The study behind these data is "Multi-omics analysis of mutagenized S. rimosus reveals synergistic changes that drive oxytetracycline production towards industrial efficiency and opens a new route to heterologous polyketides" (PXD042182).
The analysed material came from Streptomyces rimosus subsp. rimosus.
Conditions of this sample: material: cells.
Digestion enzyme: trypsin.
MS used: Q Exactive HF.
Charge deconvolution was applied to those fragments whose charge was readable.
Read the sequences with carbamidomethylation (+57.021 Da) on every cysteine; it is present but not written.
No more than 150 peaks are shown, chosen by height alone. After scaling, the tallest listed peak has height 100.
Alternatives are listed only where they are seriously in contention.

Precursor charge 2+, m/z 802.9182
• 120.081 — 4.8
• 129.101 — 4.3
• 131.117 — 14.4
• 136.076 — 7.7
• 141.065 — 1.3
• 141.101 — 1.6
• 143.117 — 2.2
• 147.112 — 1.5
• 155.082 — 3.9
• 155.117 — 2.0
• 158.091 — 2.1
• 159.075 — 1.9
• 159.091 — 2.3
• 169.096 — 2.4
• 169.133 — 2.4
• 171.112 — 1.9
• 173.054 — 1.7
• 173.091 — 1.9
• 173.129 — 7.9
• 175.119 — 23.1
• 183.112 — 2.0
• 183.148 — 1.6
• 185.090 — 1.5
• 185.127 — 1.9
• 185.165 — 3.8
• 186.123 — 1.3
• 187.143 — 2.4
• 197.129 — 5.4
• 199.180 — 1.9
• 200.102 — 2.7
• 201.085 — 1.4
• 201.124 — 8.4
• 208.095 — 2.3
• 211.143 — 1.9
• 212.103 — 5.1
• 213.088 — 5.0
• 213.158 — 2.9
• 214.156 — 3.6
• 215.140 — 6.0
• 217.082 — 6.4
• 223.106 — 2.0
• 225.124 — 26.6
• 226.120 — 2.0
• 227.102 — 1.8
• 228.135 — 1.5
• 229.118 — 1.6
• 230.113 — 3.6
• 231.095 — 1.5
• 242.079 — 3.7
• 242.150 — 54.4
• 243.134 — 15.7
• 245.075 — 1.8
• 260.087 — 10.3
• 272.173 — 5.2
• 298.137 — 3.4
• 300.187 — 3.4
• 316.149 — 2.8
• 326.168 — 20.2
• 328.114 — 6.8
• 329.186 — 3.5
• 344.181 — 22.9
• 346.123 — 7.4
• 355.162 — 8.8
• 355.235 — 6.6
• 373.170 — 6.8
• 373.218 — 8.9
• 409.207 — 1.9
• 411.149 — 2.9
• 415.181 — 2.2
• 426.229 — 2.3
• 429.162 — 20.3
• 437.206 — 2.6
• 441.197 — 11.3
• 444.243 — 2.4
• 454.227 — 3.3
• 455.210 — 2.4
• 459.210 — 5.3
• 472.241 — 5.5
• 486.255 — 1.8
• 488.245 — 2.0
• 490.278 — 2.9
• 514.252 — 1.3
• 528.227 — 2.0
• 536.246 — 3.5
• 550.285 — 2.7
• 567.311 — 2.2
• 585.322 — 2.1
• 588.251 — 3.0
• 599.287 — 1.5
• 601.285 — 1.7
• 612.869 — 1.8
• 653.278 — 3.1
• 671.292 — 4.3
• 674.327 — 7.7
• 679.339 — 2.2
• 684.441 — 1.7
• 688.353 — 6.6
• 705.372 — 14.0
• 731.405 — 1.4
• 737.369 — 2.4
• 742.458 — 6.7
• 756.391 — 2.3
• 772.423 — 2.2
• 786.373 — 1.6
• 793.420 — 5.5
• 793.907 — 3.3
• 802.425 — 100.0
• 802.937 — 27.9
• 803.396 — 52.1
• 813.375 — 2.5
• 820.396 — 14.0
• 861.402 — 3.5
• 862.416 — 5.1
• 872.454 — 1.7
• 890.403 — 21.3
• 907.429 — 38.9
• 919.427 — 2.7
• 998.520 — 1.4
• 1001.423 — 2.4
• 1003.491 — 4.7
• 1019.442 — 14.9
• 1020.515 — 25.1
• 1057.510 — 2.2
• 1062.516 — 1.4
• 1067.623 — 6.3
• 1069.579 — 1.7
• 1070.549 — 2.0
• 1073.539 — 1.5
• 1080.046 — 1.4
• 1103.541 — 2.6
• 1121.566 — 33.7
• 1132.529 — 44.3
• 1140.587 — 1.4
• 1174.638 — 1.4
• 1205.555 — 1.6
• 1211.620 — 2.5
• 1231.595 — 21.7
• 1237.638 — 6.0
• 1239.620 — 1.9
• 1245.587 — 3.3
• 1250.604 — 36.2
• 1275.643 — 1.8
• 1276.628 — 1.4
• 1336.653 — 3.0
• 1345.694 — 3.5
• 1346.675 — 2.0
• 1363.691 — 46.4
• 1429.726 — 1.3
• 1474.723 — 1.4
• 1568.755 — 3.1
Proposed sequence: LQIETLSDNTAMLR
How sure: 0.99
Elemental formula: C67H117N19O24S; Protein's organism: Streptomyces rimosus; Neutral mass: 1603.822 Da; Residues the ladder does not order: L1-Q2, N9-T10, A11-L13
Fragment ions:
155.082 TA-18 internal
158.091 y1-17
173.091 TA internal
173.129 LS-28 internal
175.119 y1
183.112 LS-18 internal
187.143 TL-28 internal
197.129 TL-18 internal
201.124 LS internal
213.088 ET-18 internal
214.156 a2
215.140 TL internal
225.124 b2-17
231.095 ET internal
242.150 b2
243.134 IE internal
316.149 LSD internal
344.181 IET internal
355.235 b3
472.241 QIET internal
490.278 y4
567.311 b5-18
585.322 b5
705.372 y6
737.369 y13-18(2+)
793.907 precursor-18(2+)
820.396 y7
890.403 y8-17
907.429 y8
1003.491 y9-17
1020.515 y9
1121.566 y10
1250.604 y11
1346.675 y12-17
1363.691 y12
1474.723 y13-17